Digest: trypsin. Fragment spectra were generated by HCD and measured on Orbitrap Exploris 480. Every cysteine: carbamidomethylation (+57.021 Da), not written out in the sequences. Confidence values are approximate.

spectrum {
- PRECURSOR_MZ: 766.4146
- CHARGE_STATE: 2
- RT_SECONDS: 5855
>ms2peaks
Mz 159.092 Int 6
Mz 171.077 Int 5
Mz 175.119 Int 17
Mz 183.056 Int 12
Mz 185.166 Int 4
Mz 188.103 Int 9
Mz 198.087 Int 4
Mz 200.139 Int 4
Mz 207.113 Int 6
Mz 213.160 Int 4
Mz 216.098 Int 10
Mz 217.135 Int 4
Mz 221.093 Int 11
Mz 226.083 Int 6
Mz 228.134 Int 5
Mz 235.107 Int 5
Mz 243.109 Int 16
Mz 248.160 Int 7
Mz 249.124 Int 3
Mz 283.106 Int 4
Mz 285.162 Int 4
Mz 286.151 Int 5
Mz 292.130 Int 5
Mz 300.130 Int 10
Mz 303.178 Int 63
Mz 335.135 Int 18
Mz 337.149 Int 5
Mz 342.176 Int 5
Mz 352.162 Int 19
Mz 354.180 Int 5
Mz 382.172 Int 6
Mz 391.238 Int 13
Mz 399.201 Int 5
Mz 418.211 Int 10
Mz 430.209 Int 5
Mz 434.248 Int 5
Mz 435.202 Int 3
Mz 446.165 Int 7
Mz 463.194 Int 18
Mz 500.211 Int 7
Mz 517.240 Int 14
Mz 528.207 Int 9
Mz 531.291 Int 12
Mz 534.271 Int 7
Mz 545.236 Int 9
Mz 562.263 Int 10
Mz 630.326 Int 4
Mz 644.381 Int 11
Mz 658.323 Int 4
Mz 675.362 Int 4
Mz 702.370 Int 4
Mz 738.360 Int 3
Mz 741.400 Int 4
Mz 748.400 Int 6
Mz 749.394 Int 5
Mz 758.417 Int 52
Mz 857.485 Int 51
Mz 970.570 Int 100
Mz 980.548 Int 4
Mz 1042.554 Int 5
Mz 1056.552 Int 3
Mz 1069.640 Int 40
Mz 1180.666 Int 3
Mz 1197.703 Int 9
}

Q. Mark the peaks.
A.
  175.119 y1
  303.178 y2
  531.291 y4
  758.417 y6
  857.485 y7
  970.570 y8
  1069.640 y9
  1197.703 y10
  221.093 b2
  335.135 b3
  463.194 b4
  562.263 b5
  286.151 y2-NH3
  1180.666 y10-NH3
  446.165 b4-NH3
  545.236 b5-NH3
  658.323 b6-NH3
  435.202 a4
  534.271 a5
  185.166 internal-VL-CO
  200.139 internal-QV-CO
  213.160 internal-VL
  228.134 internal-QV
  243.109 internal-NQ
  300.130 internal-GNQ
  342.176 internal-NQV
  399.201 internal-GNQV

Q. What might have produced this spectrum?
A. YGNQVLVNLIDQR 99%

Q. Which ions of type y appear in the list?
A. y1, y2, y4, y6, y7, y8, y9 and y10.

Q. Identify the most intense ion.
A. m/z 970.570 is labelled y8, which refers to the last 8 residues (LVNLIDQR), charge 1+.

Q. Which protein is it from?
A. Phosphatidylinositol-3-phosphatase SAC1 (A0A8R2R6M3), residues 301 to 313.

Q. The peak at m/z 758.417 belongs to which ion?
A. The peak at m/z 758.417 belongs to y6, i.e. the last 6 residues (NLIDQR), charge 1+.